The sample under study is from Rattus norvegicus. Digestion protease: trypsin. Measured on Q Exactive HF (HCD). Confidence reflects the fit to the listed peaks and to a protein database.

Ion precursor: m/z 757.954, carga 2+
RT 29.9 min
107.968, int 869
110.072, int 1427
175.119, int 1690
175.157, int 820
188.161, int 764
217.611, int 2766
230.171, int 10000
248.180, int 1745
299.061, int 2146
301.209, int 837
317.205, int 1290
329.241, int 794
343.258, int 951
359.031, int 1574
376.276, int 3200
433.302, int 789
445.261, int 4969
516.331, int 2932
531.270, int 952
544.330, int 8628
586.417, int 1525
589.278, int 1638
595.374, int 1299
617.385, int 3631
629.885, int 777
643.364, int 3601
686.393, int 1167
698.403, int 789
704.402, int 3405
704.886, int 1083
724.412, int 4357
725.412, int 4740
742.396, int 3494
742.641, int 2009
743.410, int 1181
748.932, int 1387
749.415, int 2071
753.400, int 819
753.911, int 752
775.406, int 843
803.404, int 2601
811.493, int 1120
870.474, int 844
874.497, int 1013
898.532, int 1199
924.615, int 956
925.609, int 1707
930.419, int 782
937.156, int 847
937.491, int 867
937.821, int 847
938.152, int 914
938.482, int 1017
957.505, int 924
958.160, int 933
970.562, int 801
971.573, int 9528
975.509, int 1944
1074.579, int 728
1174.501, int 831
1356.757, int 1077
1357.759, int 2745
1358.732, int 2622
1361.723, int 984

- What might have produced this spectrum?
  [+229.1629]-SQVPGLSPSGK[+229.1629] (high, 99%)

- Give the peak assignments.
  m/z 230.171: intact tag
m/z 317.205: b1
m/z 376.276: y1
m/z 433.302: y2
m/z 445.261: b2
m/z 516.331: a3
m/z 544.330: b3
m/z 617.385: y4
m/z 686.393: y5-H2O
m/z 698.403: b5
m/z 704.402: y5
m/z 748.932: parent-H2O²⁺
m/z 811.493: b6
m/z 898.532: b7
m/z 971.573: y8

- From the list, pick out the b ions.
  b1, b2, b3, b5, b6 and b7.

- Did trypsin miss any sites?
  No missed sites.

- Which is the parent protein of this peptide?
  Hydroxyacid-oxoacid transhydrogenase, mitochondrial (Adhfe1, Q4QQW3), residues 31 to 41.